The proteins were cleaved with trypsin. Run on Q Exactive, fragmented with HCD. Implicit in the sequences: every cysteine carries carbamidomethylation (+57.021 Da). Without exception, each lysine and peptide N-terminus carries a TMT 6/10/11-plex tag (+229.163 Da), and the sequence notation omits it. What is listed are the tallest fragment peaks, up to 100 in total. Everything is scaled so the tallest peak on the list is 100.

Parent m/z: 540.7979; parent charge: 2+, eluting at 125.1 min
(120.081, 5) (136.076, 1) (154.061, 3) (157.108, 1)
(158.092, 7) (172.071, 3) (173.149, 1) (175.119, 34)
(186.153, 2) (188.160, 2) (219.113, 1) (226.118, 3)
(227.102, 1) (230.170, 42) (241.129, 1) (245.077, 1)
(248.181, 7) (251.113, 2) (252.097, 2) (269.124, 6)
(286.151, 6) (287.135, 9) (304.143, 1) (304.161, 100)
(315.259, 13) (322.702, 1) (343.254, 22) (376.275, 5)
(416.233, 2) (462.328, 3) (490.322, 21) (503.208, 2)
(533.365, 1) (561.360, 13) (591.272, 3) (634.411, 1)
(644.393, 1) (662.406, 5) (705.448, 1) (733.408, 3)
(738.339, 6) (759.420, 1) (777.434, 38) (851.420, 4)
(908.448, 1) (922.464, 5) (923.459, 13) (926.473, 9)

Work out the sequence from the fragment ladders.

Precursor m/z 540.7979, charge 2+, neutral mass 1079.581 Da.

Series: y; read from: C-terminus; start: water plus a proton (19.018):
y1 175.119: +156.101 = R
y2 304.161: +129.042 = E
y? 591.272: +287.111 = a gap, perhaps T + W
y? 738.339: +147.067 = F
End of the y ladder to MH+: 342.25 = L/I with the terminal +229.16

The b ions, taken from the N-terminus, build up from a proton (1.007):
b1 343.254: +342.247 = L/I with the terminal +229.16
b2 490.322: +147.068 = F
b3 561.360: +71.038 = A
b4 662.406: +101.046 = T
b5 777.434: +115.028 = D
(MH+ - H2O) less the final b ion: 285.14 = a gap, perhaps E + R, or V + W

matched_peptide = LFATDER; calculated_mass = 1079.581 Da. The masses do not tell L from I, so that choice is not read from the ladders.

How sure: 0.99
Labelled peaks:
| m/z | ion |
|---|---|
| 120.081 | imm F |
| 157.108 | y1-H2O |
| 158.092 | y1-NH3 |
| 175.119 | y1 |
| 219.113 | internal FA |
| 230.170 | tag ion |
| 245.077 | internal DE |
| 286.151 | y2-H2O |
| 287.135 | y2-NH3 |
| 304.161 | y2 |
| 315.259 | a1 |
| 343.254 | b1 |
| 462.328 | a2 |
| 490.322 | b2 |
| 503.208 | y4-NH3 |
| 533.365 | a3 |
| 561.360 | b3 |
| 591.272 | y5 |
| 634.411 | a4 |
| 644.393 | b4-H2O |
| 662.406 | b4 |
| 738.339 | y6 |
| 759.420 | b5-H2O |
| 777.434 | b5 |